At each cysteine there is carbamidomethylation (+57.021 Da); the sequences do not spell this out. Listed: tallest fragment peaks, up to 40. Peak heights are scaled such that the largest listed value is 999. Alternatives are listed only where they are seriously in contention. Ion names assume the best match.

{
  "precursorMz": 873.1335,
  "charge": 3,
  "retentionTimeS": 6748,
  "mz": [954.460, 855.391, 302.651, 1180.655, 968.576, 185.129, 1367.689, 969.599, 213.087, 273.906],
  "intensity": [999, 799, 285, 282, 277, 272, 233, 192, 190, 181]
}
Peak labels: 968.576: y(9), 1180.655: y(11) +PD, 855.391: b(9), 954.460: b(10) +V, 185.129: internal-LA, 213.087: internal-PD
Matches: {"RTPGADDAAVLALDAPDPEALLAQVK": "60%"}

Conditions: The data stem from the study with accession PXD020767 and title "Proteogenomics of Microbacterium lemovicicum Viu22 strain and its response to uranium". Taxonomy: Microbacterium sp. LEw-1055. Peptides were produced with trypsin as the protease. Measurements were performed with Q Exactive HF as the instrument.